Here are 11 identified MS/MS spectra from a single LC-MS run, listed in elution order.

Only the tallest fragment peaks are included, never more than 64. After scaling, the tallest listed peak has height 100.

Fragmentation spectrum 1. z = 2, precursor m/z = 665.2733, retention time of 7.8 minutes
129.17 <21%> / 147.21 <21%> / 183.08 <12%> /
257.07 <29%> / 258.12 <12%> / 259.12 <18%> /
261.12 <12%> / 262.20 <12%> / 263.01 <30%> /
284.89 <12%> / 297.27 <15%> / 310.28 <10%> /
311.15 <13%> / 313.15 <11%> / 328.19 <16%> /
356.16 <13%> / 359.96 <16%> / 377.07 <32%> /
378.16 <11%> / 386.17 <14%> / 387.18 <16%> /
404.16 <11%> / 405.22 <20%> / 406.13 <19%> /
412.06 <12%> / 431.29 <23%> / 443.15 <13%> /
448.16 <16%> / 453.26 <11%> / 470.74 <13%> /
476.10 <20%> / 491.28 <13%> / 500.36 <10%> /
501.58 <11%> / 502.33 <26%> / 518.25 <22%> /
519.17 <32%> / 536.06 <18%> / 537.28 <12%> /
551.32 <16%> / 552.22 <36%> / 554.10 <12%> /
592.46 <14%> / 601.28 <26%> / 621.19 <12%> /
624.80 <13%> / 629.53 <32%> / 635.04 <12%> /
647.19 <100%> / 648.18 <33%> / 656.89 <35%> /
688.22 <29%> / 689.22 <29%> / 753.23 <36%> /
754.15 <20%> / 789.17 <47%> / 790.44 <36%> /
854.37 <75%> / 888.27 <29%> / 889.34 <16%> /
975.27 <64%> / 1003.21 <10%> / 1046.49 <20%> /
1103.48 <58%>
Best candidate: M[Oxidation]DNVTGGM[Oxidation]ETSR - 90%
PTMs: oxidation on M1 and oxidation on M8
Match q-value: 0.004
Source protein: Collectin-12 (COLEC12, Q5KU26)
Ions assigned: 753.23 (y7); 854.37 (y8); 263.01 (b2); 377.07 (b3); 476.10 (b4); 621.19 (y5-H2O); 359.96 (b3-NH3); 448.16 (a4); 378.16 (b3 isotope); 754.15 (y7 isotope)

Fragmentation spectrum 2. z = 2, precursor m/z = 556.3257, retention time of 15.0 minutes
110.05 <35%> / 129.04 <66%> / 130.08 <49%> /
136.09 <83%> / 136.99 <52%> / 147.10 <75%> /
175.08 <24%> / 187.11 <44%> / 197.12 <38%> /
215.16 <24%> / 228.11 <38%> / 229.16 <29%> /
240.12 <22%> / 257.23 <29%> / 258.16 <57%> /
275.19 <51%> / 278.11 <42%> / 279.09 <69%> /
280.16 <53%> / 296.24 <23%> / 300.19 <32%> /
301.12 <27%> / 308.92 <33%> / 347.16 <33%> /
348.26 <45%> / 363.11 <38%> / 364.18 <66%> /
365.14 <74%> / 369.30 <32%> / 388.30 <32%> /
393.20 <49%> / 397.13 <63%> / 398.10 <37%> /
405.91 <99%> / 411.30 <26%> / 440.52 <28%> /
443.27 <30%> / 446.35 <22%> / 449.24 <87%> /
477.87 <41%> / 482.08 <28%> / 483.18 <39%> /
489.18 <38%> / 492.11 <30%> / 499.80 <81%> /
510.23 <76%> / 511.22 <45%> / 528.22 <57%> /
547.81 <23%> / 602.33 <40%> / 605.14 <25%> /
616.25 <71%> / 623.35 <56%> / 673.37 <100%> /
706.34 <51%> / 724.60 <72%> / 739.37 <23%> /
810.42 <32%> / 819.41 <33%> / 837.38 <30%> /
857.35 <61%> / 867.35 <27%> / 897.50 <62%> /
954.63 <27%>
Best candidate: LTSHAITLQK - 99%
PTMs: none
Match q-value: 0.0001
Source protein: MLX-interacting protein (MLXIP, Q9HAP2)
Ions assigned: 147.10 (y1); 275.19 (y2); 388.30 (y3); 489.18 (y4); 602.33 (y5); 673.37 (y6); 810.42 (y7); 405.91 (y7++); 897.50 (y8); 449.24 (y8++); 499.80 (y9++); 215.16 (b2); 510.23 (b5); 623.35 (b6); 837.38 (b8); 129.04 (y1-H2O); 257.23 (y2-H2O); 197.12 (b2-H2O); 706.34 (b7-H2O); 819.41 (b8-H2O); 187.11 (a2); 411.30 (a4); 110.05 (immonium H)

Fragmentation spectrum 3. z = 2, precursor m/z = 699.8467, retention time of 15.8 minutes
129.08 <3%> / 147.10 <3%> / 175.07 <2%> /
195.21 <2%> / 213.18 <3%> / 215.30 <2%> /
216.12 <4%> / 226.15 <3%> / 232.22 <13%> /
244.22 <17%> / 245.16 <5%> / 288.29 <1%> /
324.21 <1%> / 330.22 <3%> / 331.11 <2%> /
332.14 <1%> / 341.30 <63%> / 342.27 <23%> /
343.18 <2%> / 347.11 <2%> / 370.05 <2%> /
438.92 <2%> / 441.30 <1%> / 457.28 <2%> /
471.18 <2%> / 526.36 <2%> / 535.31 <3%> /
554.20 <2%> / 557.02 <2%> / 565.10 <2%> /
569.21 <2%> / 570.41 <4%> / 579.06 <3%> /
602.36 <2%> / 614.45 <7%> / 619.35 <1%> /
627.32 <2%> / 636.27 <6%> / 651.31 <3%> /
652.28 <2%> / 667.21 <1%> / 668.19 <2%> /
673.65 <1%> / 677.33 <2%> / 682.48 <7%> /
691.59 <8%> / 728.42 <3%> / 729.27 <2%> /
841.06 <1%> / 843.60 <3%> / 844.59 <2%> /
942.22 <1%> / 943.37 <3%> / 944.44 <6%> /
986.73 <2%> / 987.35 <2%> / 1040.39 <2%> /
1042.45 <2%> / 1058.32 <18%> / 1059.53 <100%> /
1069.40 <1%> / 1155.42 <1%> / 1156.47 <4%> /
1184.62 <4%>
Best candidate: SQDEVLRDDPPK - 95%
PTMs: none
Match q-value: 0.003
Source protein: CWF19-like protein 2 (CWF19L2, Q2TBE0)
Ions assigned: 147.10 (y1); 244.22 (y2); 341.30 (y3); 216.12 (b2); 943.37 (b8); 1058.32 (b9); 129.08 (y1-H2O); 226.15 (y2-H2O)

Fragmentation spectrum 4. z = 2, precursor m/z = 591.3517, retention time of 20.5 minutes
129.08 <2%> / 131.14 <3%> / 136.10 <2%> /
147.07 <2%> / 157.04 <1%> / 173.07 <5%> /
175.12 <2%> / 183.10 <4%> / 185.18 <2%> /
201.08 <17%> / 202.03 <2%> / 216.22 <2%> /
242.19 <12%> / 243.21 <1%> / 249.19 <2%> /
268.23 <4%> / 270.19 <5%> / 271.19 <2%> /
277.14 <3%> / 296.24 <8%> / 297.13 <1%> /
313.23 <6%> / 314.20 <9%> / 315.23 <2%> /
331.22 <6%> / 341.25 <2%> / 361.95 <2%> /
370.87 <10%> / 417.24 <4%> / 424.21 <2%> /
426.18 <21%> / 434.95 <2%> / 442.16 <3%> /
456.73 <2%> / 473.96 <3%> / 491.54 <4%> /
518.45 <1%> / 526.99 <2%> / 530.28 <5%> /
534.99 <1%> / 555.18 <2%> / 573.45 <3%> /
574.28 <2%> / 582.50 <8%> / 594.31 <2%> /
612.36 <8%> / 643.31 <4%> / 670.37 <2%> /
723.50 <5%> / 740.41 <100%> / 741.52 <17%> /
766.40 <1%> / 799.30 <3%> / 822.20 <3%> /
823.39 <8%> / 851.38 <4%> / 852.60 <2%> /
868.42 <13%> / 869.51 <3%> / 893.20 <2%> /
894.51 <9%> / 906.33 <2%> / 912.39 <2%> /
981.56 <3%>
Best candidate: EALQPLINRK - 99%
PTMs: none
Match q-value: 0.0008
Source protein: Dedicator of cytokinesis protein 7 (DOCK7, Q96N67)
Ions assigned: 147.07 (y1); 417.24 (y3); 530.28 (y4); 643.31 (y5); 740.41 (y6); 370.87 (y6++); 868.42 (y7); 981.56 (y8); 526.99 (y9++); 201.08 (b2); 314.20 (b3); 442.16 (b4); 183.10 (b2-H2O); 296.24 (b3-H2O); 173.07 (a2); 582.50 (prec-H2O++); 741.52 (y6 isotope); 869.51 (y7 isotope)

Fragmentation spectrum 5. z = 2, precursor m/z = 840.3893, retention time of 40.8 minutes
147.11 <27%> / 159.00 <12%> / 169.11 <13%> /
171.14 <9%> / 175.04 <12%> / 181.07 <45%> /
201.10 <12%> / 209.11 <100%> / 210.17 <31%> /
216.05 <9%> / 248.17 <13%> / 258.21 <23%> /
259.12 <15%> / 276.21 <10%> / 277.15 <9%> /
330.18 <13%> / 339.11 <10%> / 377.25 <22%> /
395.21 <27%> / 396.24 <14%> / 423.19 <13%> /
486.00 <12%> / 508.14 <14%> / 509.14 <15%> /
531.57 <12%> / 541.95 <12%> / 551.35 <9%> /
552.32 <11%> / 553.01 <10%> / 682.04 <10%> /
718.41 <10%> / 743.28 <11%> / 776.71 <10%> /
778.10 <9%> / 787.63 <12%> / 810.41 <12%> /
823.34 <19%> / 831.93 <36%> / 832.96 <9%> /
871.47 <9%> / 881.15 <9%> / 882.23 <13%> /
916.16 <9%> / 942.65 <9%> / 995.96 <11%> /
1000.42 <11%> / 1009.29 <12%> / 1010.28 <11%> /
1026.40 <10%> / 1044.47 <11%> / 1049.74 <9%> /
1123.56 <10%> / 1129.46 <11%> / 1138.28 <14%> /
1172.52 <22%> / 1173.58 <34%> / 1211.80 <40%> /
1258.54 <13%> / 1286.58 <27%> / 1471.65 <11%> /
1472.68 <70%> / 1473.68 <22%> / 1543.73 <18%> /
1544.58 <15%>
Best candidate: HAWLYQAEEEFEK - 99%
PTMs: none
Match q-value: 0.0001
Source protein: Splicing factor ESS-2 homolog (ESS2, Q96DF8)
Ions assigned: 147.11 (y1); 276.21 (y2); 423.19 (y3); 552.32 (y4); 810.41 (y6); 1172.52 (y9); 1471.65 (y11); 209.11 (b2); 395.21 (b3); 508.14 (b4); 258.21 (y2-H2O); 377.25 (b3-H2O); 181.07 (a2); 159.00 (immonium W)

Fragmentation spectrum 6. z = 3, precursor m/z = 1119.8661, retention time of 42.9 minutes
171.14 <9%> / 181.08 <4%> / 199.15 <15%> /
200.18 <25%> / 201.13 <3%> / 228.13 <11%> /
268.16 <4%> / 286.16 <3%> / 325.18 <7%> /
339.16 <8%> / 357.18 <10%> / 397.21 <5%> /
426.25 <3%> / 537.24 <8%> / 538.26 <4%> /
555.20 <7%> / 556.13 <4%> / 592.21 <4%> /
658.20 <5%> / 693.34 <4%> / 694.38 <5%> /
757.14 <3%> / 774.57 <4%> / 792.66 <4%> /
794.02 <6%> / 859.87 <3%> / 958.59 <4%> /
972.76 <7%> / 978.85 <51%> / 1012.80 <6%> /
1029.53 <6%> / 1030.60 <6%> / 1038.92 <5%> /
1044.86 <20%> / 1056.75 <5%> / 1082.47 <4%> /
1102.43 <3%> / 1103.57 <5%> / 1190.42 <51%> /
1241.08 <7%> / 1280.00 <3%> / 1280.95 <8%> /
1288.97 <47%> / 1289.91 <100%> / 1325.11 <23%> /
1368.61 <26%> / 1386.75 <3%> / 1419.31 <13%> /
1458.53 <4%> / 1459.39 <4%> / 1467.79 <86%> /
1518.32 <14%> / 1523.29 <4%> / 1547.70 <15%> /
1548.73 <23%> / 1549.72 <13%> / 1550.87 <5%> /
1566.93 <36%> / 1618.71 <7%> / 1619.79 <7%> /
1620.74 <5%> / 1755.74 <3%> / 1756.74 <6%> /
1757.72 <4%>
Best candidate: NLPTPTSAPTPGLAQGVHAPSTC[Carbamidomethyl]SYMEATASSR - 90%
PTMs: carbamidomethylation on C23
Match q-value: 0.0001
Source protein: WD repeat-containing protein 62 (WDR62, O43379)
Ions assigned: 592.21 (y6); 1102.43 (y10); 1547.70 (y14); 774.57 (y14++); 1618.71 (y15); 1755.74 (y16); 1288.97 (y25++); 228.13 (b2); 325.18 (b3); 426.25 (b4); 1419.31 (b28++); 1548.73 (b31++); 1103.57 (y21-H2O++); 693.34 (b7-H2O); 694.38 (b7-NH3); 200.18 (a2); 1619.79 (y15 isotope)

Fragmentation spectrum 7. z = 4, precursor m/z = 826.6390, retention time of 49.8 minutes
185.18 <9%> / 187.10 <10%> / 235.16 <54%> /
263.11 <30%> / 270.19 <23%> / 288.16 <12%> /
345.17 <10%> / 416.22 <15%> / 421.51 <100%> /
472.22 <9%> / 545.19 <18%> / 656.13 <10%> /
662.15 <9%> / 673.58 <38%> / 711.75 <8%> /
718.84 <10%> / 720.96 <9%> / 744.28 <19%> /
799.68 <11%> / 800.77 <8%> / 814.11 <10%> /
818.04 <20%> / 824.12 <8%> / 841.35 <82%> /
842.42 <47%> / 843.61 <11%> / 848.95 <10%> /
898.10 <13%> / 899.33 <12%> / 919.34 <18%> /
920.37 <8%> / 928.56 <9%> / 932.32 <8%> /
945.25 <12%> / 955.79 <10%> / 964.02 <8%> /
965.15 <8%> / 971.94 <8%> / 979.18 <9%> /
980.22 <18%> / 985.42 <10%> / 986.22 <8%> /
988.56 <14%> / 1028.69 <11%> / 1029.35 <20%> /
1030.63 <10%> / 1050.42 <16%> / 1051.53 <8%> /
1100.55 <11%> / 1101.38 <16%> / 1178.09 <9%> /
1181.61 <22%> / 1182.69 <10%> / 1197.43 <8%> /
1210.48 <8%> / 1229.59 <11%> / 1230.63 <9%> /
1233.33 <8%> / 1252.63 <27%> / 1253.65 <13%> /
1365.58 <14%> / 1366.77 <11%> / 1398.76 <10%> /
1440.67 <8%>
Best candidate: VYMGDSDVYTVHHVVWSVEDGSPAQEAGLR - 99%
PTMs: none
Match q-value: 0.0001
Source protein: Microtubule-associated serine/threonine-protein kinase 3 (MAST3, O60307)
Ions assigned: 288.16 (y2); 345.17 (y3); 416.22 (y4); 545.19 (y5); 673.58 (y6); 744.28 (y7); 841.35 (y8); 421.51 (y8++); 928.56 (y9); 985.42 (y10); 1100.55 (y11); 1229.59 (y12); 263.11 (b2); 945.25 (b16++); 988.56 (b17++); 270.19 (y2-H2O); 235.16 (a2); 842.42 (y8 isotope)

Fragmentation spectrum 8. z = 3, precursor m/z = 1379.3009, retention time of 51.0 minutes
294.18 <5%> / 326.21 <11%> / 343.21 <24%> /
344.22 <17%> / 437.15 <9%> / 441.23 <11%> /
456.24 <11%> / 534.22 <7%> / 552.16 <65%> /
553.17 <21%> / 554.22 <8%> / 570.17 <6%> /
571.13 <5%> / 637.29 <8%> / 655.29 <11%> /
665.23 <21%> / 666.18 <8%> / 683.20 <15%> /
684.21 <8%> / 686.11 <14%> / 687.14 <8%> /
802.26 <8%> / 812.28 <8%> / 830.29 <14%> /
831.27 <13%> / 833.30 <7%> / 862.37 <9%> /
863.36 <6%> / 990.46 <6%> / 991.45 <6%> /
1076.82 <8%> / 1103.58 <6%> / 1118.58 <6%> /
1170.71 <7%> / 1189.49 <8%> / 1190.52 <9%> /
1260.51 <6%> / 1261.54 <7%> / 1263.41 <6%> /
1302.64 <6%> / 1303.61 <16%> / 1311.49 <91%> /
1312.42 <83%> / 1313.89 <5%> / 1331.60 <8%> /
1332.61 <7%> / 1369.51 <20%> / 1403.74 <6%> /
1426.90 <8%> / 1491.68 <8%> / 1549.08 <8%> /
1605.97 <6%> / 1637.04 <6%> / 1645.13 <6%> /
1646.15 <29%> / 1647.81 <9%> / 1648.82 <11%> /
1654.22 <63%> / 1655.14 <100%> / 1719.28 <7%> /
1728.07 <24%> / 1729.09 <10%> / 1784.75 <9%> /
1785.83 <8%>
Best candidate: EPLDDLFPNDEDDPGQGIQQQHSSAAAAAQQGGYEIPAR - 90%
PTMs: none
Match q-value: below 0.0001
Source protein: Kinesin light chain 1 (KLC1, Q07866)
Ions assigned: 343.21 (y3); 456.24 (y4); 862.37 (y8); 990.46 (y9); 1118.58 (y10); 1189.49 (y11); 1260.51 (y12); 1331.60 (y13); 1647.81 (y17); 1784.75 (y18); 1311.49 (y26++); 1654.22 (y32++); 570.17 (b5); 683.20 (b6); 830.29 (b7); 326.21 (y3-NH3); 437.15 (b4-H2O); 552.16 (b5-H2O); 665.23 (b6-H2O); 812.28 (b7-H2O); 1103.58 (b20-H2O++); 655.29 (a6); 802.26 (a7); 553.17 (b5-H2O isotope); 666.18 (b6-H2O isotope); 684.21 (b6 isotope); 863.36 (y8 isotope); 1332.61 (y13 isotope); 1785.83 (y18 isotope)

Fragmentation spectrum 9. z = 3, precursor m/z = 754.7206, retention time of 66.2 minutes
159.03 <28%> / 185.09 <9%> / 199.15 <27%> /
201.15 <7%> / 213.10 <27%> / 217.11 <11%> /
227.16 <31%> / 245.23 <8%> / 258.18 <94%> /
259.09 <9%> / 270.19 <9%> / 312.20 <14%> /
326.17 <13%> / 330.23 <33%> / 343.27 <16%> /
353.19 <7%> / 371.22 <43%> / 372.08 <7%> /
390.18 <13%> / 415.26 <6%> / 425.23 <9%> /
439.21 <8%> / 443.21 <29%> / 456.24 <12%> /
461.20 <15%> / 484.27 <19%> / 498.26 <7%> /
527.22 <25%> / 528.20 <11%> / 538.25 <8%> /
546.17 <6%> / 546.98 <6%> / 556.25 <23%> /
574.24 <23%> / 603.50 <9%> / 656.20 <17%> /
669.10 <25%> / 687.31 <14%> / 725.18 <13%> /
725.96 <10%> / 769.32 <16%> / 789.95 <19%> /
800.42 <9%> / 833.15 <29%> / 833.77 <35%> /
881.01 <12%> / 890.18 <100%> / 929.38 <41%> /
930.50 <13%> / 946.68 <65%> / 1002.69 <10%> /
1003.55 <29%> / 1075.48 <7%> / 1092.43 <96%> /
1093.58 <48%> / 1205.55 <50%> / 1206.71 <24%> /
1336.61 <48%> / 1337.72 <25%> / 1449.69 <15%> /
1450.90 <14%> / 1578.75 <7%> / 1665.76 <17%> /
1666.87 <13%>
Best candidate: TGVLILSELMIYC[Carbamidomethyl]LEHNEK - 99%
PTMs: carbamidomethylation on C13
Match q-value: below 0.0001
Source protein: Tyrosine-protein phosphatase non-receptor type 14 (PTPN14, Q15678)
Ions assigned: 390.18 (y3); 527.22 (y4); 656.20 (y5); 769.32 (y6); 929.38 (y7); 1092.43 (y8); 1205.55 (y9); 603.50 (y9++); 1336.61 (y10); 1449.69 (y11); 725.18 (y11++); 1578.75 (y12); 789.95 (y12++); 1665.76 (y13); 833.77 (y13++); 556.25 (y13+++); 890.18 (y14++); 946.68 (y15++); 159.03 (b2); 258.18 (b3); 371.22 (b4); 484.27 (b5); 1075.48 (y8-NH3); 881.01 (y14-H2O++); 353.19 (b4-H2O); 456.24 (a5); 669.10 (y10++ or y16+++); 528.20 (y4 isotope); 930.50 (y7 isotope); 1093.58 (y8 isotope); 1206.71 (y9 isotope); 1337.72 (y10 isotope); 1666.87 (y13 isotope)

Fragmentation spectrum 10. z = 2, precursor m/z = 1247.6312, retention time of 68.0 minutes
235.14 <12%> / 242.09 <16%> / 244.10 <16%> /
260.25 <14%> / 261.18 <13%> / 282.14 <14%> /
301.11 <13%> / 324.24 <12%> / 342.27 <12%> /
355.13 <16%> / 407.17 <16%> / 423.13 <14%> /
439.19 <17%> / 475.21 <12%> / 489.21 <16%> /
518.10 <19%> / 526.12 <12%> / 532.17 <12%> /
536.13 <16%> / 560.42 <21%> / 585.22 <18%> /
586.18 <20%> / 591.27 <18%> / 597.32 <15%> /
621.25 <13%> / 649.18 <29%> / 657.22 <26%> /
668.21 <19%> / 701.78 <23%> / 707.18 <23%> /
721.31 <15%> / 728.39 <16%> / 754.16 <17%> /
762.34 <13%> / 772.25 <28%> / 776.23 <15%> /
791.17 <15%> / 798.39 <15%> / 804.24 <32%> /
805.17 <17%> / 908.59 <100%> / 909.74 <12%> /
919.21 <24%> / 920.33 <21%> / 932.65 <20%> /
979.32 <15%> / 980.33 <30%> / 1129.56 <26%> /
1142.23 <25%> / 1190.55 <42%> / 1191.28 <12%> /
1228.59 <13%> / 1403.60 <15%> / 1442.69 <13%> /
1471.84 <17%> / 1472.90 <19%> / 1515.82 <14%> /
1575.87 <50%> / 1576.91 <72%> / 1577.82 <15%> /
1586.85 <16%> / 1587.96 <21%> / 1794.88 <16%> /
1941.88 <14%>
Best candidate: DPHGFFAFPVTDAIAPGYSMIIK - 90%
PTMs: none
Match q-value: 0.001
Source protein: Bromodomain-containing protein 9 (BRD9, Q9H8M2)
Ions assigned: 260.25 (y2); 591.27 (y5); 908.59 (y8); 979.32 (y9); 1575.87 (y15); 1190.55 (y22++); 407.17 (b4); 772.25 (b7); 919.21 (b8); 701.78 (b13++); 1515.82 (b14); 1586.85 (b15); 242.09 (y2-H2O); 355.13 (y3-H2O); 536.13 (b5-H2O); 526.12 (a5); 754.16 (b7-H2O or y6); 909.74 (y8 isotope)

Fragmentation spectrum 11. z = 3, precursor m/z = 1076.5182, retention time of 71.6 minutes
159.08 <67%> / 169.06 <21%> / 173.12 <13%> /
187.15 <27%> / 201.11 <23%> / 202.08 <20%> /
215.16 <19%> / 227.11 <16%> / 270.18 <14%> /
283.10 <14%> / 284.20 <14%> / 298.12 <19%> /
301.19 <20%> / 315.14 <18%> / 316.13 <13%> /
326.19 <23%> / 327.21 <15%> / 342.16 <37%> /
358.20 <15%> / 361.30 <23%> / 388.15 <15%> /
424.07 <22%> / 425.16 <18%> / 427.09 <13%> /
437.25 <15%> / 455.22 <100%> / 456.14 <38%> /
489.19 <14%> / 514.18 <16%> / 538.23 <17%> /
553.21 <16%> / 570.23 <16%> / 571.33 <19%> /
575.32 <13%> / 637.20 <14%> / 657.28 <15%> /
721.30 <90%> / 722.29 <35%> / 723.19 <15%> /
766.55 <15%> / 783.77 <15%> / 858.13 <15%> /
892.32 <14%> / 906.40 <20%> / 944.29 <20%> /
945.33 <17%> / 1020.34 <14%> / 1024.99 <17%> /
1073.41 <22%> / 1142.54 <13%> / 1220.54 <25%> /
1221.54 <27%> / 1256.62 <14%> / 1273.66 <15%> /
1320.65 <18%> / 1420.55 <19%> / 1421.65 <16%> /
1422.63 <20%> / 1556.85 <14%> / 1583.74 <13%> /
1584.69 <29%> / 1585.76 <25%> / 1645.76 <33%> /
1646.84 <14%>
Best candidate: GHLDEGLSYTSIFYPVEVFESSLSDPGPGK - 90%
PTMs: none
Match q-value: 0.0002
Source protein: Serine/threonine-protein kinase LMTK2 (LMTK2, Q8IWU2)
Ions assigned: 301.19 (y3); 358.20 (y4); 455.22 (y5); 570.23 (y6); 657.28 (y7); 1220.54 (y12); 1273.66 (b12); 637.20 (b12++); 1420.55 (b13); 1583.74 (b14); 187.15 (y2-NH3); 283.10 (y3-H2O); 437.25 (y5-H2O); 553.21 (y6-NH3); 1320.65 (b24-H2O++); 944.29 (y10 or a9); 1073.41 (y11 or b10); 1142.54 (b20++ or b11-H2O); 456.14 (y5 isotope); 1421.65 (b13 isotope)

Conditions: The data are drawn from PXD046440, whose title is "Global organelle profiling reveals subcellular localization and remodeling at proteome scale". Organisms in this study: Homo sapiens and Human coronavirus OC43. The study maps the subcellular location of human proteins by immuno-capture of organelles and subcellular structures from HEK293 cells carrying CRISPR-introduced endogenous tags, followed by mass spectrometry. It also profiles how protein localization changes after infection with coronavirus OC43. A centrifugation-based nuclear/organelle/cytosol fractionation complements the immunoprecipitations. Sample details: strain: HEK293; material: cells. Cleaved with trypsin. Fragmentation was carried out by HCD, with Orbitrap Fusion Lumos as the instrument. Fragment masses are of low resolution, good to about 0.5 m/z.